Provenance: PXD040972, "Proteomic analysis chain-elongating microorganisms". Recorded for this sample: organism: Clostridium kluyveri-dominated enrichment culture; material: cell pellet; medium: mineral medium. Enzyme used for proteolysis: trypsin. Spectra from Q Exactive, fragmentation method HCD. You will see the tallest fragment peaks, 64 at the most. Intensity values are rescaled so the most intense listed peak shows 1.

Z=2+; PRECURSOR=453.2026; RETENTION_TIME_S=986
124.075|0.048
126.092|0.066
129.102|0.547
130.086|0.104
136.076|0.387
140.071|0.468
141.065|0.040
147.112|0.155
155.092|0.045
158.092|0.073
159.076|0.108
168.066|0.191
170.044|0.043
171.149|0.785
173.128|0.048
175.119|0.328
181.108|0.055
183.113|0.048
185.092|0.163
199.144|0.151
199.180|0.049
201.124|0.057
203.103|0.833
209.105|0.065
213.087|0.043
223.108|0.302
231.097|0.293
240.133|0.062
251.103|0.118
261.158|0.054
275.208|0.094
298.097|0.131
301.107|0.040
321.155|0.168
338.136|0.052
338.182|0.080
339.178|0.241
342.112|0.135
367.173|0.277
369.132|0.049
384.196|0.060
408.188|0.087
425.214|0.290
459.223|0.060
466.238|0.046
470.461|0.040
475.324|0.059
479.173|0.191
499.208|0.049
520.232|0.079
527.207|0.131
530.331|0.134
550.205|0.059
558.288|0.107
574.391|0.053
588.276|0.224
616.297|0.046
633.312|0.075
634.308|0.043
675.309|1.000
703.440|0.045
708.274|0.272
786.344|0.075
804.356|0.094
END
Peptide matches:
#1 TESYSYR, probability 0.99
Mods: none; Molecular formula: C39H56N10O15; Precursor mass error: -2.2 ppm; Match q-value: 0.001
Annotated peaks:
* 136.08 = Y immonium
* 158.09 = y1-17
* 175.12 = y1
* 203.10 = a2
* 213.09 = b2-18
* 231.10 = b2
* 321.16 = y2-17
* 338.14 = int SYS
* 338.18 = y2
* 408.19 = y3-17
* 425.21 = y3
* 588.28 = y4
* 675.31 = y5
* 786.34 = y6-18
* 804.36 = y6